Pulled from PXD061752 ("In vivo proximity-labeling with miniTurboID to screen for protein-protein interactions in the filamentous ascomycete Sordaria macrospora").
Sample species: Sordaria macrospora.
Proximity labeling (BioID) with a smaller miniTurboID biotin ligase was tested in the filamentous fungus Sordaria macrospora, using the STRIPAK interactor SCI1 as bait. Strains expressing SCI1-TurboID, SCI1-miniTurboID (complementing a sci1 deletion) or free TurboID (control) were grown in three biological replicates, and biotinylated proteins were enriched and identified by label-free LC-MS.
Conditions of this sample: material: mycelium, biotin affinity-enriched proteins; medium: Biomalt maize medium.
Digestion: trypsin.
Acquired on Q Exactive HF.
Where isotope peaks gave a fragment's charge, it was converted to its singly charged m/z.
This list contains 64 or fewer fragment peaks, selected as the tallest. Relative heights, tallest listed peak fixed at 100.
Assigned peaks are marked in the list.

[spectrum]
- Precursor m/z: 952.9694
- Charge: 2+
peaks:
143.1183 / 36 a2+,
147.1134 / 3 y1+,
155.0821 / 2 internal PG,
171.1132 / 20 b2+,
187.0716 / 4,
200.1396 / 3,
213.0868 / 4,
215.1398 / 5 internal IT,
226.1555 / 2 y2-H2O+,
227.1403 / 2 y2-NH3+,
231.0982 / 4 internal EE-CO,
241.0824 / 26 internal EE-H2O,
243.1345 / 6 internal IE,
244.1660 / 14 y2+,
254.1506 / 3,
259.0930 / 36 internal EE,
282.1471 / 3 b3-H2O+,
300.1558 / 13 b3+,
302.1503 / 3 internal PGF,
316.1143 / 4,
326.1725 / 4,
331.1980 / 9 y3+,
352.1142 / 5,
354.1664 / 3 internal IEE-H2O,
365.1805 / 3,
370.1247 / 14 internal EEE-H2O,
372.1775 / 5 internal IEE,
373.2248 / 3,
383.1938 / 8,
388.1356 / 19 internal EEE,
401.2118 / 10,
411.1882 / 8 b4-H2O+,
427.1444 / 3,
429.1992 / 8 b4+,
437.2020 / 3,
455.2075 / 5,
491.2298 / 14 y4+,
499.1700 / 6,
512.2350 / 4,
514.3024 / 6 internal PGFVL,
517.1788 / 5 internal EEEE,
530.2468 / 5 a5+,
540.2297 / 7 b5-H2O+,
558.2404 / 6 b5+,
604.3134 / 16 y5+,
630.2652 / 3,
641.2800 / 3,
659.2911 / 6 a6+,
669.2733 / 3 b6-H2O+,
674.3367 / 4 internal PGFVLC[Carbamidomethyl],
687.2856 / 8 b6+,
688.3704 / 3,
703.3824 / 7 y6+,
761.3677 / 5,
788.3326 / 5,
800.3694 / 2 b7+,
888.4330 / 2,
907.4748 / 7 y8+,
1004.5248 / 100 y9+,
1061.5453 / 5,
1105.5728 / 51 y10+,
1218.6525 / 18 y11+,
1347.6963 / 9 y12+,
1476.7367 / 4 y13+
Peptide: GIEEEEITPGFVLC[Carbamidomethyl]SPK, 0.99
Precursor mass error: +0.3 ppm
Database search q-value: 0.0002
Protein match: Elongation factor 1-alpha (SMACR_03426, A0A8S8ZCE2)